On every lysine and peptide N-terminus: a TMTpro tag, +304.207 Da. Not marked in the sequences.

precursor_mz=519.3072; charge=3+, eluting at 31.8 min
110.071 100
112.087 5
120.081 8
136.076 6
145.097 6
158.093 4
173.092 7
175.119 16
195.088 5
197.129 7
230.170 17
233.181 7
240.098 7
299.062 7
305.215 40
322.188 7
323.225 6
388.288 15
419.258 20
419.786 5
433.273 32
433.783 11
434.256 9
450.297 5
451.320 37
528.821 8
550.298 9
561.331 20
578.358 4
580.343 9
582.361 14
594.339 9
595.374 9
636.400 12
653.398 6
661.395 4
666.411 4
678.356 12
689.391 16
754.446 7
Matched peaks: 451.320 -> y1; 582.361 -> y2; 653.398 -> y3; 754.446 -> y4; 433.273 -> b1; 561.331 -> b2; 689.391 -> b3; 661.395 -> a3; 305.215 -> cleaved tag
Possible identities:
#1 QQQLTAMK: firm, 99%
Elemental formula: C55[13C]14H120N14[15N]4O19S | Matched intensity: 33% | Backbone bonds with an ion: 7 of 7 | Observed mass: 1554.900 Da | Order not shown by the fragments: none

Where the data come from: Source organism: Homo sapiens. Sample conditions: strain: LNCaP; material: nuclear lysate. enzyme=trypsin. The peptide ions were fragmented by HCD; the mass spectrometer was Orbitrap Exploris 480.